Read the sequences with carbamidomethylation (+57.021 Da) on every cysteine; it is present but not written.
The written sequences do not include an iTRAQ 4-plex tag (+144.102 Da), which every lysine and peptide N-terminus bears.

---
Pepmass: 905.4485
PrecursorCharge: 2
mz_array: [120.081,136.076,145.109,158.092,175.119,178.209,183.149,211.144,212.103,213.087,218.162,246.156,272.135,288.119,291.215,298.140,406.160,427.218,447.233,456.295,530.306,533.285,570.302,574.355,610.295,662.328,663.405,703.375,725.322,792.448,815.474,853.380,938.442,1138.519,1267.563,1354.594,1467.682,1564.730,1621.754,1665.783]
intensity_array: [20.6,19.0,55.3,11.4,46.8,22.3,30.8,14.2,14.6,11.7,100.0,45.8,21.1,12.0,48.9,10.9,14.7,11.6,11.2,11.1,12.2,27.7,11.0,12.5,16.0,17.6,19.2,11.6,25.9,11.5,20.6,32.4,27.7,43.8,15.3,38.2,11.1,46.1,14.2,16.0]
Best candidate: TPLSEAEFEEIMNR
Certainty: 0.90
Formula: C75[13C]3H124N19[15N]O27S; Monoisotopic mass: 1808.8736 Da; Intensity explained: 65%; Bond coverage: 9 of 13; From protein: Cleavage and polyadenylation specificity factor subunit 6 (Cpsf6, Q6NVF9)
Ions assigned: imm. F (120.081), tag ion (145.109), y1-NH3 (158.092), y1 (175.119), internal-PL-CO (183.149), internal-PL (211.144), a1 (218.162), b1 (246.156), y2-NH3 (272.135), internal-SEA (288.119), internal-EFE (406.160), internal-PLSE (427.218), b3 (456.295), y4 (533.285), y5 (662.328), y7 (938.442), y9 (1138.519), y10 (1267.563), y11 (1354.594), y12 (1467.682), y13 (1564.730)

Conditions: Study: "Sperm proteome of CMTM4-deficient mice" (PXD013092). Sample from Mus musculus. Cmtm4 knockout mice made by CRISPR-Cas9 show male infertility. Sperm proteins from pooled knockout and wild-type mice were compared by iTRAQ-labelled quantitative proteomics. Experimental condition: material: sperm; itraq mix: Cmtm4 knockout and wild type. Proteins were proteolysed with trypsin. The mass spectrometer was Q Exactive.